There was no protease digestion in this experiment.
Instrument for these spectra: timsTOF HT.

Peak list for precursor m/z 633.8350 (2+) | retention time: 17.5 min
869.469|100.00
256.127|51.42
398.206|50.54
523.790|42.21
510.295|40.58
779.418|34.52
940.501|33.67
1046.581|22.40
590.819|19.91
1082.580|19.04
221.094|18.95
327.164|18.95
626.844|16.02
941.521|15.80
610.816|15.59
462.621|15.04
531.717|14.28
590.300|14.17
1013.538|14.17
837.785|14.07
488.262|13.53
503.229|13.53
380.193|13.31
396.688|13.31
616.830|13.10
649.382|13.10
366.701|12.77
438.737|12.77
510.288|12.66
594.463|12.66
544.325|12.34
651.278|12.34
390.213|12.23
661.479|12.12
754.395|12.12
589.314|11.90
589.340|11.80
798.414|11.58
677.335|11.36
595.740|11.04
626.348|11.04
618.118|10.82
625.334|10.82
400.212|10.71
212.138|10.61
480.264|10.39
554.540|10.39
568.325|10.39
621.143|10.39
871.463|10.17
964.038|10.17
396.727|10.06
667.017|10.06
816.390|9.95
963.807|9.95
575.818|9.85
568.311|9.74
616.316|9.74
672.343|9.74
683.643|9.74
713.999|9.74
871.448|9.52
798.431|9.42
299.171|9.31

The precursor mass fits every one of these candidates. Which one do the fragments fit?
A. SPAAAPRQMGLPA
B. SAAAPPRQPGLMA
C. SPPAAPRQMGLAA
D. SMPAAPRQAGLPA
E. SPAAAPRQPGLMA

E, namely SPAAAPRQPGLMA.

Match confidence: very high, 99%
Peaks accounted for: y8 at 869.469, b3 at 256.127, b5 at 398.206, b11++ at 523.790, b8 at 779.418, y9 at 940.501, b11 at 1046.581, y11 at 1082.580, y2 at 221.094, b4 at 327.164, y5 at 488.262, b5-H2O at 380.193, int(PRQPGL) at 649.382, b9++ at 438.737, b8++ at 390.213, b12++ at 589.314, precursor-NH3++ at 625.334, y6 at 616.316, a4 at 299.171